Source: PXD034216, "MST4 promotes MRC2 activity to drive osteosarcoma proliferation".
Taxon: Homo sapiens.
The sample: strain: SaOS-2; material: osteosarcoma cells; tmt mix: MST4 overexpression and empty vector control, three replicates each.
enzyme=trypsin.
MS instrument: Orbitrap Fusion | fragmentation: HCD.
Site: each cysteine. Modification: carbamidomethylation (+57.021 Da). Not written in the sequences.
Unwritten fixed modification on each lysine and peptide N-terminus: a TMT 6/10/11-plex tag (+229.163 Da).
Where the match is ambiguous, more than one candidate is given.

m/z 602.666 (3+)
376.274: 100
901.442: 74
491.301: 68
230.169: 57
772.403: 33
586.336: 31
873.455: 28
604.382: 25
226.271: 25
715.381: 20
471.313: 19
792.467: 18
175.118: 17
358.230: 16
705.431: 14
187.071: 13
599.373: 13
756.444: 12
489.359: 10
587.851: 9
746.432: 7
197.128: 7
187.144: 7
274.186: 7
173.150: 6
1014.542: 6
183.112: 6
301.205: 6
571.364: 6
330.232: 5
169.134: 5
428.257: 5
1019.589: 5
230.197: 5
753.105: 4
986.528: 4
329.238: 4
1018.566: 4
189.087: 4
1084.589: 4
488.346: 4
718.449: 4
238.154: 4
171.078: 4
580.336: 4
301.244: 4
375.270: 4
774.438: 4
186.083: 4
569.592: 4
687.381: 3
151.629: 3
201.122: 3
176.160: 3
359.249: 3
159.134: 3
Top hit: QLDEGEISTIDK
Certainty: 99%
Modifications: only the fixed ones; Monoisotopic mass: 1804.9824 Da; Cleavages seen: 11 of 11; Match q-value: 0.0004; Taxon: Homo sapiens; Neutral mass: 1804.976 Da; Stretches of unproven order: none
Peak annotations:
ion	m/z
y1	376.274
y2	491.301
y3	604.382
y4	705.431
y5	792.467
b1	358.230
b2	471.313
b3	586.336
b4	715.381
b5	772.403
b6	901.442
b7	1014.542
y1-NH3	359.249
a1	330.232
a4	687.381
a6	873.455
a7	986.528
int(ST-H2O)	171.078
int(IS-H2O)	183.112
int(EG)	187.071
int(ST)	189.087
int(IS)	201.122
intact tag	230.169